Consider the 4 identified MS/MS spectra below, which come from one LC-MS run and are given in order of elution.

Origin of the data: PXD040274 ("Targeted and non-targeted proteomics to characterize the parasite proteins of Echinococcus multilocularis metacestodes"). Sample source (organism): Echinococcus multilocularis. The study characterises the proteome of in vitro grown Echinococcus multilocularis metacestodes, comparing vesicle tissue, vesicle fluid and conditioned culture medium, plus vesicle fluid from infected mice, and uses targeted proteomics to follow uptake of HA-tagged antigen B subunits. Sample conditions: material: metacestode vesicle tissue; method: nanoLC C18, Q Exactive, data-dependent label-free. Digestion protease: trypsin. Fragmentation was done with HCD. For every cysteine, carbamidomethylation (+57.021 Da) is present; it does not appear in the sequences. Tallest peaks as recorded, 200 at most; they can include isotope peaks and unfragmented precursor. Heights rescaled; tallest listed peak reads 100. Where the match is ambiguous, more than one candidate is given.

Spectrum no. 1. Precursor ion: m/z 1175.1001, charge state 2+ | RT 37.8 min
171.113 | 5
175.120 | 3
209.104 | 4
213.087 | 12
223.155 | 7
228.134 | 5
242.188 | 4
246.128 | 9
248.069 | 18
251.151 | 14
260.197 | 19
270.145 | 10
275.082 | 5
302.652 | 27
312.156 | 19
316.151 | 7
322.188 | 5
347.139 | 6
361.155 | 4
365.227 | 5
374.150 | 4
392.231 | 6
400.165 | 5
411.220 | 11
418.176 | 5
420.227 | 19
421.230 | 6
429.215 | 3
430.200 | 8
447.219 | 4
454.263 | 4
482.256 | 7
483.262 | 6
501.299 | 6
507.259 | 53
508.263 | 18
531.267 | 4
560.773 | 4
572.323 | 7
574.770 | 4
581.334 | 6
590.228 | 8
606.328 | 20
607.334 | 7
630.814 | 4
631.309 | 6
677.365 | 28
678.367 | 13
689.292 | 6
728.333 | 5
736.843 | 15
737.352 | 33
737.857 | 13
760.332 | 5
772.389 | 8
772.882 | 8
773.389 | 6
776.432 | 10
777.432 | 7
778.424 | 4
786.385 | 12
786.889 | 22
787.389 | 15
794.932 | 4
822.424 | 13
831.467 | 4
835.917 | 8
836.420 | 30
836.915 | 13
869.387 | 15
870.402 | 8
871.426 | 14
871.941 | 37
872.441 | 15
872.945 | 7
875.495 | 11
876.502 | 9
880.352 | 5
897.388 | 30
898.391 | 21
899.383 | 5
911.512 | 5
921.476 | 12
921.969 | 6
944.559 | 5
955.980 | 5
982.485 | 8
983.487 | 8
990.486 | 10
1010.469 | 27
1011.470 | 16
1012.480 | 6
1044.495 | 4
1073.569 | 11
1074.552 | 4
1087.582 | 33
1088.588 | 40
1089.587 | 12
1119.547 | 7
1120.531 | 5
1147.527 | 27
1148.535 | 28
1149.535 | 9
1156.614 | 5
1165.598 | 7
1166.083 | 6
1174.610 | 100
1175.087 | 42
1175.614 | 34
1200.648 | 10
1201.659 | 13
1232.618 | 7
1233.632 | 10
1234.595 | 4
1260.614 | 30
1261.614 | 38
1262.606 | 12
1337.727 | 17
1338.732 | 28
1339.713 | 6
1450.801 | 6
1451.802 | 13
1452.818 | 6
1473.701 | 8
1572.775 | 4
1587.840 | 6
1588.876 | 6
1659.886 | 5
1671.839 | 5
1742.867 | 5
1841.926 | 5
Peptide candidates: {"SDINCVAHLHLPDVVAVSCIK with an M+2 precursor": 0.99}
Peaks accounted for: 242.19 is y2-H2O, 260.20 is y2, 312.16 is internal-PDV, 316.15 is b3, 322.19 is internal-AHL, 347.14 is internal-VSC, 361.16 is internal-SCI, 374.15 is internal-NCV, 411.22 is internal-PDVV, 418.18 is internal-AVSC, 420.23 is y3, 421.23 is y3 13C, 430.20 is b4, 507.26 is y4, 508.26 is y4 13C, 590.23 is b5, 606.33 is y5, 607.33 is y5 13C, 630.81 is b11++, 677.37 is y6, 678.37 is y6 13C, 689.29 is b6, 728.33 is b13-NH3++, 736.84 is b13++, 760.33 is b7, 776.43 is y7, 777.43 is y7 13C, 786.39 is b14++, 786.89 is b14++ 13C, 787.39 is b14++ 13C2, 835.92 is b15++, 836.42 is b15++ 13C, 836.92 is b15++ 13C2, 869.39 is a8, 871.43 is b16++, 875.50 is y8, 876.50 is y8 13C, 880.35 is b8-NH3, 897.39 is b8, 898.39 is b8 13C, 955.98 is b18-NH3++, 1010.47 is b9, 1011.47 is b9 13C, 1012.48 is b9 13C2, 1044.50 is b19++, 1087.58 is y10, 1088.59 is y10 13C, 1089.59 is y10 13C2, 1147.53 is b10, 1148.54 is b10 13C, 1149.54 is b10 13C2, 1165.60 is parent-NH3++, 1200.65 is y11, 1201.66 is y11 13C, 1232.62 is a11, 1260.61 is b11, 1261.61 is b11 13C, 1337.73 is y12, 1338.73 is y12 13C, 1450.80 is y13, 1451.80 is y13 13C, 1452.82 is y13 13C2, 1587.84 is y14

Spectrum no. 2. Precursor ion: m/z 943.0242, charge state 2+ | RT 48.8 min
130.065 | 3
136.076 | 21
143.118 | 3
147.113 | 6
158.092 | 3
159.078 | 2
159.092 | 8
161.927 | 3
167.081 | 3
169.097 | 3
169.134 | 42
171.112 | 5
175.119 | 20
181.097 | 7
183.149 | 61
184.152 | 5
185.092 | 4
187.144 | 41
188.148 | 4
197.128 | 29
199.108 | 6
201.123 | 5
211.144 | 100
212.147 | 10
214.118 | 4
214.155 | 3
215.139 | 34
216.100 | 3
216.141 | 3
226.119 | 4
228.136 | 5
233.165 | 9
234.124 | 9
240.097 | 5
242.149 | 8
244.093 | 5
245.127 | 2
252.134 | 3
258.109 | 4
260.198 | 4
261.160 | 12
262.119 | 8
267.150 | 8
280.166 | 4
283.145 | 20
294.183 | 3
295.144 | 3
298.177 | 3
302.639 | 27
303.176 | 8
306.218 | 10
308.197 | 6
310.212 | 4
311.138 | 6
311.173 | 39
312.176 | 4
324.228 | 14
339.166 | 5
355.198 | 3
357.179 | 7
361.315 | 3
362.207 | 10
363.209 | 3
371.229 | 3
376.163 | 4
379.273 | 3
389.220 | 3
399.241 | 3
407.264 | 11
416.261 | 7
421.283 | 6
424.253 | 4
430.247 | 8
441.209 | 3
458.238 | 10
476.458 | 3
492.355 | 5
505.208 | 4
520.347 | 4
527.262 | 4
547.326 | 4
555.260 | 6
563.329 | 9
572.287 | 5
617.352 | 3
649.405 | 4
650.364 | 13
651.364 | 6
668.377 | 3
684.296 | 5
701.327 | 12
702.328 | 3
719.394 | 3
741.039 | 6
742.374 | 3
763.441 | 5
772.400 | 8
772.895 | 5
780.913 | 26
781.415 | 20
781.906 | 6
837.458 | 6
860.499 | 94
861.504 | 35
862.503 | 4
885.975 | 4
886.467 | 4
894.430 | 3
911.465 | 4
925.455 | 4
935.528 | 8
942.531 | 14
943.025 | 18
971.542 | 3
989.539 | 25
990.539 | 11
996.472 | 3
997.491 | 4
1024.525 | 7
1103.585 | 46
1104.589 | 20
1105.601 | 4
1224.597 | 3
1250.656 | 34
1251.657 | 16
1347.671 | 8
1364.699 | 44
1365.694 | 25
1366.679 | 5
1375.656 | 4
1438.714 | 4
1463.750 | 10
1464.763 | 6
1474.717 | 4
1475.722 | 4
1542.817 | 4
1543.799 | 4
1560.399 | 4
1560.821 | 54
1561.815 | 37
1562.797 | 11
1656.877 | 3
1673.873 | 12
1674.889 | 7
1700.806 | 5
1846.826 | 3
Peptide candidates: {"IPLPVNFNEPLSFLQR with an M+1 precursor": 0.99}
Peaks accounted for: 158.09 is y1-NH3, 169.13 is internal-PV-CO, 175.12 is y1, 183.15 is a2, 184.15 is a2 13C, 197.13 is internal-PV, 201.12 is internal-LS, 211.14 is b2, 212.15 is b2 13C, 214.12 is internal-VN, 214.16 is internal-LQ-CO, 216.10 is internal-NE-CO, 233.17 is internal-FL-CO, 234.12 is internal-NF-CO, 242.15 is internal-LQ, 244.09 is internal-NE, 261.16 is internal-FL, 262.12 is internal-NF, 280.17 is internal-PLS-H2O, 298.18 is internal-PLS, 303.18 is y2, 306.22 is b3-H2O, 308.20 is internal-PLP, 310.21 is internal-LPV, 311.17 is internal-PVN, 312.18 is internal-PVN 13C, 324.23 is b3, 376.16 is internal-NFN, 389.22 is internal-FLQ, 399.24 is y3-NH3, 407.26 is internal-PLPV, 416.26 is y3, 421.28 is b4, 424.25 is internal-LPVN, 458.24 is internal-PVNF, 492.36 is a5, 505.21 is internal-NFNE, 520.35 is b5, 563.33 is y4, 572.29 is internal-PVNFN, 650.36 is y5, 651.36 is y5 13C, 668.38 is internal-PLPVNF, 701.33 is internal-PVNFNE, 702.33 is internal-PVNFNE 13C, 763.44 is y6, 772.40 is y13-NH3++, 772.90 is y13-NH3++ 13C, 780.91 is y13++, 781.42 is y13++ 13C, 837.46 is y14++, 860.50 is y7, 861.50 is y7 13C, 862.50 is y7 13C2, 885.98 is y15++, 971.54 is y8-H2O, 989.54 is y8, 990.54 is y8 13C, 1103.59 is y9, 1104.59 is y9 13C, 1105.60 is y9 13C2, 1250.66 is y10, 1251.66 is y10 13C, 1347.67 is y11-NH3, 1364.70 is y11, 1365.69 is y11 13C, 1463.75 is y12, 1464.76 is y12 13C, 1542.82 is y13-H2O, 1543.80 is y13-NH3, 1560.82 is y13, 1561.82 is y13 13C, 1656.88 is y14-NH3, 1673.87 is y14, 1674.89 is y14 13C

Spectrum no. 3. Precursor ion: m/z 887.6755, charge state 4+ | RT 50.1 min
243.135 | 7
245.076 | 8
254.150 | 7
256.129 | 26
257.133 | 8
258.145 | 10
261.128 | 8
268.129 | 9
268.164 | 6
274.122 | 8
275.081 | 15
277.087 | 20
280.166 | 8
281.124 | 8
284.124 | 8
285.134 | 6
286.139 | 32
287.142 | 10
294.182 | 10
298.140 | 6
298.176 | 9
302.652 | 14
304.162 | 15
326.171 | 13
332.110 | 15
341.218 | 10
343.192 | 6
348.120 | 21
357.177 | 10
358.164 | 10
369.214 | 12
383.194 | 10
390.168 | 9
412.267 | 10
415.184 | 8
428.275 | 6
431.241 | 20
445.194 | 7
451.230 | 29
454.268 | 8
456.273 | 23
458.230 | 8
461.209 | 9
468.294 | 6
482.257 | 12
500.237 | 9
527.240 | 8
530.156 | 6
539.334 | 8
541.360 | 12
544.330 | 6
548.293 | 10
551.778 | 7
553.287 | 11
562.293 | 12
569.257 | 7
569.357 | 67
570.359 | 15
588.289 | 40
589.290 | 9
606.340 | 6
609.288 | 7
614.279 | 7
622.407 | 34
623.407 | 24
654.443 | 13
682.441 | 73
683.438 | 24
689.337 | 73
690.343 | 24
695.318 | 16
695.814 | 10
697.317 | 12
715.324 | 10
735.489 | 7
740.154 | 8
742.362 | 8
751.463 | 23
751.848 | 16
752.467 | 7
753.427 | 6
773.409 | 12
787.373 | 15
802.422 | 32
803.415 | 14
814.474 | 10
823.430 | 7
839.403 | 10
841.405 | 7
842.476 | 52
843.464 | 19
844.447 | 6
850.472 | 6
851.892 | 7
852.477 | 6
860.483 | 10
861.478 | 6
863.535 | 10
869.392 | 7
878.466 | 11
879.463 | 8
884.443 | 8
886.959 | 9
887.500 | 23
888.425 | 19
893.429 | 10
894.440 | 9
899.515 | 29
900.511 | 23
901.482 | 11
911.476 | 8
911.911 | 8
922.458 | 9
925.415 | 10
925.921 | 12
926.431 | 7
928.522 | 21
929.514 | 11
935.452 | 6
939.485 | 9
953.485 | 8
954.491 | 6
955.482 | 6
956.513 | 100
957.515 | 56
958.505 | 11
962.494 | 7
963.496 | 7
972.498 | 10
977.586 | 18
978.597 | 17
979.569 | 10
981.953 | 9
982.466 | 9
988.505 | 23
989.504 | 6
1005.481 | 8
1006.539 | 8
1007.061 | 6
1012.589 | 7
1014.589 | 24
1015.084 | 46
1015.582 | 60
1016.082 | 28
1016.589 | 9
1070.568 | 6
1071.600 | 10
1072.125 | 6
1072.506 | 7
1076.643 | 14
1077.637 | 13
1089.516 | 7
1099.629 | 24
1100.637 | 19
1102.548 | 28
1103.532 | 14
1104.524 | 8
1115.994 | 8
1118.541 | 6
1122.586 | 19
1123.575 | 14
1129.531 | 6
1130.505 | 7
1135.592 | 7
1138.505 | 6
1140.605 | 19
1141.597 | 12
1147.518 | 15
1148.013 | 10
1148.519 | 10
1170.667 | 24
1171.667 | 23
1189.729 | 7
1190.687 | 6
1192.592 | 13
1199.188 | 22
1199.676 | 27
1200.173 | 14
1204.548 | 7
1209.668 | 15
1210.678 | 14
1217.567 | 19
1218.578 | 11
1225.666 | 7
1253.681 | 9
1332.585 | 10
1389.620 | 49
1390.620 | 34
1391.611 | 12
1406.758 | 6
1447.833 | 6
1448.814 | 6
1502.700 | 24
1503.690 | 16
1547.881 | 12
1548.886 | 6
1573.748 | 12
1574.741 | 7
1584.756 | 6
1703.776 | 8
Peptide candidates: {"RWLLLCNPSLSDEIM[+15.9949]EALGDDNWITHFER with an M+1 precursor": 0.99}
Peaks accounted for: 243.14 is internal-EI, 245.08 is internal-DE, 261.13 is internal-IM[+15.9949], 274.12 is internal-LC, 275.08 is internal-CN, 277.09 is internal-M[+15.9949]E, 280.17 is internal-PSL-H2O, 285.13 is internal-HF, 286.14 is y4-NH3++, 298.18 is internal-PSL, 304.16 is y2, 332.11 is internal-SDE, 343.19 is b2, 348.12 is internal-M[+15.9949]EA, 357.18 is internal-ALGD, 358.16 is internal-DEI, 390.17 is internal-EIM[+15.9949], 428.28 is a3, 445.19 is internal-LSDE, 451.23 is y3, 456.27 is b3, 461.21 is internal-IM[+15.9949]EA, 500.24 is internal-PSLSD, 541.36 is a4, 551.78 is y8++, 562.29 is b9-NH3++, 569.36 is b4, 570.36 is b4 13C, 588.29 is y4, 589.29 is y4 13C, 609.29 is y9++, 654.44 is a5, 682.44 is b5, 689.34 is y5, 690.34 is y5 13C, 695.32 is y11++, 695.81 is y11++ 13C, 751.85 is y12++, 787.37 is y13++, 802.42 is y6, 814.47 is a6, 842.48 is b6, 851.89 is y14++, 925.42 is y15++, 925.92 is y15++ 13C, 926.43 is y15++ 13C2, 928.52 is a7, 939.49 is b7-NH3, 956.51 is b7, 957.52 is b7 13C, 981.95 is y16++, 988.51 is y7, 989.50 is y7 13C, 1102.55 is y8, 1122.59 is b9-H2O, 1123.58 is b9-NH3, 1138.51 is y19-H2O++, 1140.61 is b9, 1147.52 is y19++, 1148.01 is y19++ 13C, 1148.52 is y19++ 13C2, 1217.57 is y9, 1218.58 is y9 13C, 1253.68 is b10, 1332.59 is y10, 1389.62 is y11, 1390.62 is y11 13C, 1502.70 is y12, 1573.75 is y13, 1574.74 is y13 13C

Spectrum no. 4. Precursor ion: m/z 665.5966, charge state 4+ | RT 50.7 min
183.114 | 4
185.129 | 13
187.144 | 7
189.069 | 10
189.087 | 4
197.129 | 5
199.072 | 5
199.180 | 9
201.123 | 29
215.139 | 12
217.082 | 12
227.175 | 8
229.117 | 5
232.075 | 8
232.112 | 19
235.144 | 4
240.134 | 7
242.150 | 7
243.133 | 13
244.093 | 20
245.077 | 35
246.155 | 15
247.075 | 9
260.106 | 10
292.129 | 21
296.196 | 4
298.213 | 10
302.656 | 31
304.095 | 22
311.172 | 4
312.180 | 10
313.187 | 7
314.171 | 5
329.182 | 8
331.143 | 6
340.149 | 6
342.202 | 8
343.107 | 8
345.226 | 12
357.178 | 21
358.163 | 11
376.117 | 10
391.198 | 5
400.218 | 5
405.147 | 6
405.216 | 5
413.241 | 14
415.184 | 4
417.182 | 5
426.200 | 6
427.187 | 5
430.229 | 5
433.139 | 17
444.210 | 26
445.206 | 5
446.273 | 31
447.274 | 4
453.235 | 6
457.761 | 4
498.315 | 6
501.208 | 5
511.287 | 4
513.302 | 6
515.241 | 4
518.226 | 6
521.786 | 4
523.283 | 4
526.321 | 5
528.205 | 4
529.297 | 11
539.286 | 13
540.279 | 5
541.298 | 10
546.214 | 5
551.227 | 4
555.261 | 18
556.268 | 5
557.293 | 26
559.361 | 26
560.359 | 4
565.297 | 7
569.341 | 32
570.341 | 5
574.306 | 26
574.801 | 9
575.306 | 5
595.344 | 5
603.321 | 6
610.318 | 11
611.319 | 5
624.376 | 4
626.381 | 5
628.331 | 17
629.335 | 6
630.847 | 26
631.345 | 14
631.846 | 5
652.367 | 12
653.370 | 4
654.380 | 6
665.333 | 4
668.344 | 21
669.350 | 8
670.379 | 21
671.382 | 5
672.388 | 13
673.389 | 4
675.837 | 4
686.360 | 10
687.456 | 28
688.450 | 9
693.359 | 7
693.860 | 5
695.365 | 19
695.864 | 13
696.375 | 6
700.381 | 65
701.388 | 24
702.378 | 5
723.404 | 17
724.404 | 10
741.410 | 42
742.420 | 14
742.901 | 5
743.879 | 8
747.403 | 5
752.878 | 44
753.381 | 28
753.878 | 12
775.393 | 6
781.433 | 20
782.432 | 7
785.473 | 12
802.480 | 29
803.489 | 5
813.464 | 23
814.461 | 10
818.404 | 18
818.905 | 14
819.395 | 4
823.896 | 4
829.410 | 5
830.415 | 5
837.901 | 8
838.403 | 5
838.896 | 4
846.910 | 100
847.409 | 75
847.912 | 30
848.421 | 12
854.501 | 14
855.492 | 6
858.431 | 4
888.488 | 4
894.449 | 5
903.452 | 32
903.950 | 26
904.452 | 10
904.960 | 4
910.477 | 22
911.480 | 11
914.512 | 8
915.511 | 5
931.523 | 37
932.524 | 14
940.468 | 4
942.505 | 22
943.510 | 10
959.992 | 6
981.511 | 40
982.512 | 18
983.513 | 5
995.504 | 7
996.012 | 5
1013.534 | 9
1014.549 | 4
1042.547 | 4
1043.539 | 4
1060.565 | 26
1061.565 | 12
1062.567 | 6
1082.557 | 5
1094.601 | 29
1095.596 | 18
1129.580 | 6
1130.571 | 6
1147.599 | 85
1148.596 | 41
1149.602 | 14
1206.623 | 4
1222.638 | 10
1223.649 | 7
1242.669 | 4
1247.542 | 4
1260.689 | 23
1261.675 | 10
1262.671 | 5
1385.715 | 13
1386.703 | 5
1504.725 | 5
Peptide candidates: {"VREIAMLEACVYQLAEILNEHR with an M+2 precursor": 0.99}
Peaks accounted for: 312.18 is y2, 313.19 is internal-QLA, 314.17 is internal-EIA, 331.14 is internal-ACV, 357.18 is internal-LNE, 391.20 is internal-VYQ, 405.22 is internal-YQL, 539.29 is y9-NH3++, 551.23 is internal-CVYQ, 555.26 is y4, 556.27 is y4 13C, 569.34 is b5, 570.34 is b5 13C, 603.32 is y10-NH3++, 668.34 is y5, 669.35 is y5 13C, 672.39 is a6, 673.39 is a6 13C, 693.36 is y11++, 693.86 is y11++ 13C, 700.38 is b6, 701.39 is b6 13C, 742.90 is y12++, 781.43 is y6, 782.43 is y6 13C, 785.47 is a7, 813.46 is b7, 814.46 is b7 13C, 858.43 is y14++, 910.48 is y7, 911.48 is y7 13C, 914.51 is a8, 915.51 is a8 13C, 942.51 is b8, 943.51 is b8 13C, 981.51 is y8, 982.51 is y8 13C, 983.51 is y8 13C2, 995.50 is b17++, 996.01 is b17++ 13C, 1013.53 is b9, 1094.60 is y9, 1095.60 is y9 13C, 1222.64 is y10, 1223.65 is y10 13C, 1385.72 is y11
Likely interfering peptide: SLQDIIAILGMDELSEEDKLTVAR [z=4] - 201.12 is b2, 246.16 is y2, 329.18 is b3, 345.23 is y3, 444.21 is b4, 446.27 is y4, 557.29 is b5, 670.38 is b6, 741.41 is b7, 802.48 is y7, 854.50 is b8, 931.52 is y8, 1060.57 is y9, 1147.60 is y10